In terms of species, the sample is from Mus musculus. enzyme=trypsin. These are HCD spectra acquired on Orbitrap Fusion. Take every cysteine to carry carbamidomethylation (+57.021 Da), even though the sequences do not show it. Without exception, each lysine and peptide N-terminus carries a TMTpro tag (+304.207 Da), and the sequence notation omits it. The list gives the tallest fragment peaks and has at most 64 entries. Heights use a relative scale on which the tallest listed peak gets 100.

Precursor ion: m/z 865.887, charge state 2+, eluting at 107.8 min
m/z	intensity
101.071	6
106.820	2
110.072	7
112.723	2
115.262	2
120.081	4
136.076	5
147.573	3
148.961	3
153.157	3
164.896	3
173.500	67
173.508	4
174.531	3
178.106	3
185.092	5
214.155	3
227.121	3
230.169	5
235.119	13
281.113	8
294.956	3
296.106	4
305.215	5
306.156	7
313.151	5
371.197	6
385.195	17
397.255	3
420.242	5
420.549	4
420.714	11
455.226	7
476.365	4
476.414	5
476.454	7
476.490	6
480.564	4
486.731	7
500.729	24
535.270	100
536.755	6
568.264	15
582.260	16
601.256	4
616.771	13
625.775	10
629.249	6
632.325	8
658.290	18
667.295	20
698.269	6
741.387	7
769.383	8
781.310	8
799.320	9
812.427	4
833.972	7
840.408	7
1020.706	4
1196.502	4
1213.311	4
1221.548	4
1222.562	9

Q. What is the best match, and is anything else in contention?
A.
1. DDPHACYSTVFD [very strong, 99%]

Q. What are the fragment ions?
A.
imm H 110.072
imm F 120.081
imm Y 136.076
int(PH) 235.119
y2 281.113
whole tag 305.215
int(PHA) 306.156
b1 420.242
b6 2+ 500.729
b2 535.270
y5 568.264
b7 2+ 582.260
b8-H2O 2+ 616.771
b8 2+ 625.775
int(PHACY) 629.249
b3 632.325
b9-H2O 2+ 667.295
a4 741.387
b4 769.383
a5 812.427
b5 840.408
y10 1196.502

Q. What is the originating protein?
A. Albumin (ALB, P02769, Bos taurus), residues 387 to 398.

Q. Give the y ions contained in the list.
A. y2, y5 and y10.

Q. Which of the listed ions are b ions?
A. b1, b2, b3, b4, b5, b6, b7 and b8.